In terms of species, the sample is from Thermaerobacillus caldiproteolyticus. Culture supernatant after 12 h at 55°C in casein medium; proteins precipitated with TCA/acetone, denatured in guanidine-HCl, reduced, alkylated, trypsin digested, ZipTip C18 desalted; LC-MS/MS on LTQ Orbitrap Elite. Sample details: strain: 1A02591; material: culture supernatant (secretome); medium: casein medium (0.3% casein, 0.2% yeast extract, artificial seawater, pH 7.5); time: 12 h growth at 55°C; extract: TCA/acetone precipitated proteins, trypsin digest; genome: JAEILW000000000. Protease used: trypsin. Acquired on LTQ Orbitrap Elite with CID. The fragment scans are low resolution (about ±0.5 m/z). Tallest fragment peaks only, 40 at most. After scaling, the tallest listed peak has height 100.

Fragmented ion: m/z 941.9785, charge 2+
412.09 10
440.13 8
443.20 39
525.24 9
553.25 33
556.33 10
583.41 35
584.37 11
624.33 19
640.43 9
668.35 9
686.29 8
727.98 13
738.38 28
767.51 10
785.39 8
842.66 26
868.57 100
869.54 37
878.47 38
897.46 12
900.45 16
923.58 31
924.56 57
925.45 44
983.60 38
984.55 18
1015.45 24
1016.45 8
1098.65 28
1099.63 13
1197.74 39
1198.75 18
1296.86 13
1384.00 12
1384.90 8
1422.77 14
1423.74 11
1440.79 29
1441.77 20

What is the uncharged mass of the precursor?
The calculation (m/z − 1.00728) × 2 returns 1881.942 Da.

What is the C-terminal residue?
Lysine (K)

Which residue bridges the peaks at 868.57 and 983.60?
The gap comes to 115.03. The residue that fits is aspartate (D), residue mass 115.03.

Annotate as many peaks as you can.
443.20 = y4; 556.33 = y5; 868.57 = y8; 983.60 = y9; 1098.65 = y10; 1197.74 = y11; 1296.86 = y12; 727.98 = y14^2; 842.66 = y17^2; 686.29 = b8; 785.39 = b9; 900.45 = b10; 1015.45 = b11; 1440.79 = b15; 897.46 = y18-H2O^2; 412.09 = b5-NH3; 668.35 = b8-H2O; 767.51 = b9-H2O; 1422.77 = b15-H2O; 869.54 = y8 isotope; 984.55 = y9 isotope; 1016.45 = b11 isotope; 1099.63 = y10 isotope; 1198.75 = y11 isotope; 1441.77 = b15 isotope

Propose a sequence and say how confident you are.
AQGGDASVVDDPSKLPQAK
Certainty: 99%

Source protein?
Pyrimidine-nucleoside phosphorylase (HNR31_000076, A0A7W0BYR0), residues 315 to 333.

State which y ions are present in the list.
y4, y5, y8, y9, y10, y11, y12, y14 and y17.

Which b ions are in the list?
b8, b9, b10, b11 and b15.

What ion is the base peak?
The signal at m/z 868.57 corresponds to y8, namely the last 8 residues (PSKLPQAK), charge 1+.